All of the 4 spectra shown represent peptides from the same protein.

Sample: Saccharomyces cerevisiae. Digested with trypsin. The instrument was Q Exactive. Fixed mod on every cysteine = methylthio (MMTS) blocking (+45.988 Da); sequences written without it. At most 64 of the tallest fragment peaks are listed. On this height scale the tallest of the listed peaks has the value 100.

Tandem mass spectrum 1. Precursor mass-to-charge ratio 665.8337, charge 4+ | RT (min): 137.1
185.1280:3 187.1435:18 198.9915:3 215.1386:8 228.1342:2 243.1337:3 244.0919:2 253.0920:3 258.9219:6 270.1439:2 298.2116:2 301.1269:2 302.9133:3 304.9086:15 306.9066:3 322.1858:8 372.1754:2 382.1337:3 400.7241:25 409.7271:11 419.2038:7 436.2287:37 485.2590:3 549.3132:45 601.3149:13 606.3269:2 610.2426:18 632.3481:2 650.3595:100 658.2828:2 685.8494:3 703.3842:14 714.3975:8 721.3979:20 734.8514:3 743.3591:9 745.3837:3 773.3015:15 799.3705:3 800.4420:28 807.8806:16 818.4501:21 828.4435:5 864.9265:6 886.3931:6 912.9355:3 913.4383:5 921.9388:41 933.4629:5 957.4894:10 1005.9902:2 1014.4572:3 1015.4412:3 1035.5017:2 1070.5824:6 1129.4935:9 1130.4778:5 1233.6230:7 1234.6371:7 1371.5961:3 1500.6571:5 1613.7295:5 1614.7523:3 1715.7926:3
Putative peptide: KTLEEINELYHDEIDPATLNFR, confident
Identified fragments:
322.1858  y2
436.2287  y3
549.3132  y4
650.3595  y5
721.3979  y6
818.4501  y7
409.7271  y7(2+)
933.4629  y8
601.3149  b5
714.3975  b6
828.4435  b7
957.4894  b8
1070.5824  b9
1233.6230  b10
685.8494  b11(2+)
743.3591  b12(2+)
1614.7523  b13
807.8806  b13(2+)
921.9388  b15(2+)
1005.9902  b17(2+)
419.2038  y3-NH3
632.3481  y5-H2O
703.3842  y6-H2O
800.4420  y7-H2O
400.7241  y7-H2O(2+)
734.8514  b12-NH3(2+)
799.3705  b13-NH3(2+)
912.9355  b15-H2O(2+)
913.4383  b15-NH3(2+)
187.1435  int. TL-CO
215.1386  int. TL
228.1342  int. IN
243.1337  int. LE
244.0919  int. NE
253.0920  int. HD
270.1439  int. PAT
301.1269  int. YH
372.1754  int. LEE
382.1337  int. HDE
485.2590  int. LEEI
1234.6371  b10 M+1

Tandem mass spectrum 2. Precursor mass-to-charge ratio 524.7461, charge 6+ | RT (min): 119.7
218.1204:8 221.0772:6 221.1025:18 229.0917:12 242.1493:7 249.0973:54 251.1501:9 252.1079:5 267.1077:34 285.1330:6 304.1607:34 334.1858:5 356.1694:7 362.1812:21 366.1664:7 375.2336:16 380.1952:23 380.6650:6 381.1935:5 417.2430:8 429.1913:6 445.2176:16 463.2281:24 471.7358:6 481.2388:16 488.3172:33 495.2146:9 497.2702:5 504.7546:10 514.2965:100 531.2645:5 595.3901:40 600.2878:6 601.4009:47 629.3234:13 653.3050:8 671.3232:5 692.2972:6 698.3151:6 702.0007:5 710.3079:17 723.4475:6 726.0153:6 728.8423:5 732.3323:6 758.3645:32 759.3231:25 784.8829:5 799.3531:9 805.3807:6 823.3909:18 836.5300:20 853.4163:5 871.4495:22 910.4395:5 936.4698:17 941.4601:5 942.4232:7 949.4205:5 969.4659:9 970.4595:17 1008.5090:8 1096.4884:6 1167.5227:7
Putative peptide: EHLTEGGNMAFHNHLNDFAHIEDPLER, confident
Identified fragments:
304.1607  y2
417.2430  y3
514.2965  y4
629.3234  y5
758.3645  y6
871.4495  y7
1008.5090  y8
504.7546  y8(2+)
671.3232  y11(2+)
784.8829  y13(2+)
853.4163  y14(2+)
910.4395  y15(2+)
702.0007  y17(3+)
267.1077  b2
380.1952  b3
481.2388  b4
497.2702  y4-NH3
970.4595  y16-NH3(2+)
249.0973  b2-H2O
362.1812  b3-H2O
463.2281  b4-H2O
229.0917  int. GGN
251.1501  int. HL
252.1079  int. HN
285.1330  int. FH
356.1694  int. AFH
495.2146  int. HIED

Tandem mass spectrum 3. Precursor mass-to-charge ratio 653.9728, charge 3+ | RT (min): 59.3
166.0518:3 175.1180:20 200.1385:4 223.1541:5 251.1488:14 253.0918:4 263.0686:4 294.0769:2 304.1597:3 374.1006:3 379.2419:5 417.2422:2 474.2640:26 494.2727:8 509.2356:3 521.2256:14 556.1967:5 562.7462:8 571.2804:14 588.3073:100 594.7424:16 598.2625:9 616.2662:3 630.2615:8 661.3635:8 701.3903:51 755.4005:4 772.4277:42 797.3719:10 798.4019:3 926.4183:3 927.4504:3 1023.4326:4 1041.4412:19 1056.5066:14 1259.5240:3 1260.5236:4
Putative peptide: KIHDTSDEDM[+15.9949]AINGLER, confident
Identified fragments:
175.1180  y1
304.1597  y2
417.2422  y3
474.2640  y4
588.3073  y5
701.3903  y6
772.4277  y7
379.2419  b3
494.2727  b4
797.3719  b7
926.4183  b8
1041.4412  b9
521.2256  b9(2+)
594.7424  b10(2+)
1259.5240  b11
630.2615  b11(2+)
571.2804  y5-NH3
755.4005  y7-NH3
509.2356  y9-NH3(2+)
1023.4326  b9-H2O
223.1541  int. IH-CO
251.1488  int. IH
253.0918  int. HD
263.0686  int. DM[+15.9949]
1260.5236  b11 M+1

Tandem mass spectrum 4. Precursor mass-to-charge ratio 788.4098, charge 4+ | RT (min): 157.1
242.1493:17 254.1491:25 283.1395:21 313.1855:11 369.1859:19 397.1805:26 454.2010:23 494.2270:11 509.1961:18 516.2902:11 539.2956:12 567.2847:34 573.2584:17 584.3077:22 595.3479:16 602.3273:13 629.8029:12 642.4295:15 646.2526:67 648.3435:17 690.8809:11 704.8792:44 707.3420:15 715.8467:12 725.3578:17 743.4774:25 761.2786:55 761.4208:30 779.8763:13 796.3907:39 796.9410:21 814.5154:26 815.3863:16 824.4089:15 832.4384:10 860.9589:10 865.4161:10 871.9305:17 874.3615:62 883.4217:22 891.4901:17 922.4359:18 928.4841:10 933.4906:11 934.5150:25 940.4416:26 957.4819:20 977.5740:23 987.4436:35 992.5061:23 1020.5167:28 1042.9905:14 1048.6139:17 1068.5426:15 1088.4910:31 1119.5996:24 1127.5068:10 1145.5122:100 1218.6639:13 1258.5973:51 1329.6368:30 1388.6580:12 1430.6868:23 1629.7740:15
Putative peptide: STAHGISAASGKVGAIIAQTALGTLIDHNCAR, confident
Identified fragments:
509.1961  y4
646.2526  y5
761.2786  y6
874.3615  y7
987.4436  y8
494.2270  y8(2+)
1088.4910  y9
1145.5122  y10
573.2584  y10(2+)
1258.5973  y11
629.8029  y11(2+)
1329.6368  y12
1430.6868  y13
715.8467  y13(2+)
779.8763  y14(2+)
1629.7740  y15
815.3863  y15(2+)
871.9305  y16(2+)
928.4841  y17(2+)
992.5061  y19(2+)
397.1805  b4
454.2010  b5
567.2847  b6
725.3578  b8
796.3907  b9
883.4217  b10
940.4416  b11
1068.5426  b12
584.3077  b13(2+)
648.3435  b15(2+)
704.8792  b16(2+)
761.4208  b17(2+)
796.9410  b18(2+)
860.9589  b19(2+)
1127.5068  y10-H2O
707.3420  b8-H2O
865.4161  b10-H2O
922.4359  b11-H2O
369.1859  a4
539.2956  a6
242.1493  int. GAI
313.1855  int. IAQ

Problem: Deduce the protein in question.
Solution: Inorganic phosphate transporter PHO84 (PHO84, P25297).

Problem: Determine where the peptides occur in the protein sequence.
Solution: EHLTEGGNMAFHNHLNDFAHIEDPLER (19-45), KIHDTSDEDMAINGLER (298-314), STAHGISAASGKVGAIIAQTALGTLIDHNCAR (481-512), KTLEEINELYHDEIDPATLNFR (548-569).

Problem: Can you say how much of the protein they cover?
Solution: The protein has 587 residues and they cover 98 of them (17%).